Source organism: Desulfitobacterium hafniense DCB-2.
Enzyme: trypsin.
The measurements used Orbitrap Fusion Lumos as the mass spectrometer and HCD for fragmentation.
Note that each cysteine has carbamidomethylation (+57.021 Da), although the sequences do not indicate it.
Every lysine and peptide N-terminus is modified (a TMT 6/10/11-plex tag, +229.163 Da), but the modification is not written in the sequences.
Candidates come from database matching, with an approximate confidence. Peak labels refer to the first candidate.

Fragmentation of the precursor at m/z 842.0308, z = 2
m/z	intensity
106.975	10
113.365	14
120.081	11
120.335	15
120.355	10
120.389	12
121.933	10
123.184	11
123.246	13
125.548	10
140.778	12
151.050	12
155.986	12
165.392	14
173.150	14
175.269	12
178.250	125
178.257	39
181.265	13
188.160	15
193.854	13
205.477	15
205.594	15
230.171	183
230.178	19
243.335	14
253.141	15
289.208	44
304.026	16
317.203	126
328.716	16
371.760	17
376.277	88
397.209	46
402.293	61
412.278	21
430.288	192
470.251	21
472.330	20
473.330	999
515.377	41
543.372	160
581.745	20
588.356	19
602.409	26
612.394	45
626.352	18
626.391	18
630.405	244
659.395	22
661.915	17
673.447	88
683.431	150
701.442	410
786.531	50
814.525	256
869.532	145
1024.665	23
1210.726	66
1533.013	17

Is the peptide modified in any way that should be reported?
No.

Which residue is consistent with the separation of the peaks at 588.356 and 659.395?
The separation is 71.039, consistent with alanine (A) at residue mass 71.037.

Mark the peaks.
376.277	y1
473.330	y2
588.356	y3
659.395	y4
869.532	y6
317.203	b1
430.288	b2
543.372	b3
630.405	b4
701.442	b5
814.525	b6
1024.665	b8
1210.726	b10
412.278	b2-H2O
612.394	b4-H2O
683.431	b5-H2O
289.208	a1
402.293	a2
515.377	a3
602.409	a4
673.447	a5
786.531	a6
397.209	PIAD internal
230.171	whole tag

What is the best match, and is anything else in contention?
SLISAIPIADPK
Chance of being right: 0.99